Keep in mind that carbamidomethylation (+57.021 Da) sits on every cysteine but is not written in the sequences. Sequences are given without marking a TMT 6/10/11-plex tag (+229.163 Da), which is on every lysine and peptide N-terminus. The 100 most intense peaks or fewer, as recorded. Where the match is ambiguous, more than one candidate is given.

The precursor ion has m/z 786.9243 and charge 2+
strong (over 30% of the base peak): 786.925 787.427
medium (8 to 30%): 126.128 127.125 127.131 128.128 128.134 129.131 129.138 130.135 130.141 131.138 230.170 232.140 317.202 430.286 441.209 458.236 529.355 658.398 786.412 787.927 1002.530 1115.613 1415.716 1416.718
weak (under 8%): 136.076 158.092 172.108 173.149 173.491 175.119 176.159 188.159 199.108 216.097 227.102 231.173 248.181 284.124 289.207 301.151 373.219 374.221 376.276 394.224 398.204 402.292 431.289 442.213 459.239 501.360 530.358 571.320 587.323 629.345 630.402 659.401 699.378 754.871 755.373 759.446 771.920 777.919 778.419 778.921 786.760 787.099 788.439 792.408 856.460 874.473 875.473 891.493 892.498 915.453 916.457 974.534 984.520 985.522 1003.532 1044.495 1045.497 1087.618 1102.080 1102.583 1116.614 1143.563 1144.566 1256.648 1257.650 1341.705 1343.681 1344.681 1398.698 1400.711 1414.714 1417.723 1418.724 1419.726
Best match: SLVEESQLPEGR, 99%
Modifications: only the fixed ones | Monoisotopic mass: 1571.8358 Da | Error: -1.1 ppm | Explained intensity: 83% | Backbone bonds with an ion: 9 of 11 | Residues the ladder does not order: E5-S6, P9-E10
Fragment assignments: tag reporter 126.128, tag reporter 127.125, tag reporter 127.131, tag reporter 128.128, tag reporter 128.134, tag reporter 129.131, tag reporter 129.138, tag reporter 130.135, tag reporter 130.141, tag reporter 131.138, y(1)-NH3 158.092, y(1) 175.119, PE-CO internal 199.108, SQ internal 216.097, PE internal 227.102, tag ion 230.170, tag ion isotope 231.173, y(2) 232.140, PEG internal 284.124, a(1) 289.207, b(1) 317.202, a(2) 402.292, b(2) 430.286, b(2) isotope 431.289, y(4)-NH3 441.209, y(4)-NH3 isotope 442.213, y(4) 458.236, y(4) isotope 459.239, a(3) 501.360, b(3) 529.355, b(3) isotope 530.358, y(5) 571.320, a(4) 630.402, b(4) 658.398, b(4) isotope 659.401, y(6) 699.378, p-H2O++ 777.919, p-H2O++ isotope 778.419, p-H2O++ 2nd isotope 778.921, p++ 786.925, p++ isotope 787.427, p++ 2nd isotope 787.927, b(6)-H2O 856.460, b(6) 874.473, b(6) isotope 875.473, y(8) 915.453, y(8) isotope 916.457, a(7) 974.534, b(7)-H2O 984.520, b(7)-H2O isotope 985.522, b(7) 1002.530, b(7) isotope 1003.532, y(9) 1044.495, y(9) isotope 1045.497, a(8) 1087.618, b(8) 1115.613, b(8) isotope 1116.614, y(10) 1143.563, y(10) isotope 1144.566, y(11) 1256.648, y(11) isotope 1257.650, b(10) 1341.705

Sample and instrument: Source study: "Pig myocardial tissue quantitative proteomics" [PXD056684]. The sample was prepared from Sus scrofa domesticus. The study asks how low cumulative doses of doxorubicin affect the myocardium of pigs with pre-existing left ventricular pressure overload from aortic banding. Sixteen pigs were split into control, doxorubicin, banding and banding plus doxorubicin groups, and the heart tissue was analysed by TMT10plex quantitative proteomics, with groups mixed within each multiplex run. The sample: strain: Large White; material: myocardial tissue. Protease used: trypsin. Mass spectrometer Orbitrap Fusion, fragmentation HCD.